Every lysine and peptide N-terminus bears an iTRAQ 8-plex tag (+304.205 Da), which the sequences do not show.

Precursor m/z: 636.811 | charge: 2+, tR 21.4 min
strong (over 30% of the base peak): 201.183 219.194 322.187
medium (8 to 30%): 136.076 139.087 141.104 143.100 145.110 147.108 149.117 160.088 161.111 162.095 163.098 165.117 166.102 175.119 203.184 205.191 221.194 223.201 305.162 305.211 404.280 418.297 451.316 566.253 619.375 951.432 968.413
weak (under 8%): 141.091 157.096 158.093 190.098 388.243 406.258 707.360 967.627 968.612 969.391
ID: TWDEDFR
Estimated probability: 0.98
Alternatives: none close
PTMs: only the fixed ones
Molecular formula: C50[13C]7H81N14[15N]O18
Backbone bonds with an ion: 4 of 6
Observed mass: 1271.607 Da
Fragment matches: 158.09 y1-NH3, 175.12 y1, 305.16 y2-NH3, 305.21 cleaved tag, 322.19 y2, 406.26 b1, 566.25 y4, 707.36 b3, 951.43 b5

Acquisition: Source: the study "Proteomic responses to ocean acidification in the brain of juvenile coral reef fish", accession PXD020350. The specimen is from Acanthochromis polyacanthus. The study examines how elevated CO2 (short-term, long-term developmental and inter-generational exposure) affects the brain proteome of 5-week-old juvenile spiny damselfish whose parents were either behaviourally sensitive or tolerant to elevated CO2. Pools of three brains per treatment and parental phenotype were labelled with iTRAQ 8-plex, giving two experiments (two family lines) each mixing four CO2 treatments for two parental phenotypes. Experimental condition: material: whole brain; time: juvenile, 5 weeks old; extract: protein, tryptic peptides, SCX fractionated; mixed channels: control and elevated CO2 (short-term, long-term, inter-generational) for sensitive and tolerant parental phenotypes. Protein digestion was performed with trypsin. Recorded on Q Exactive HF.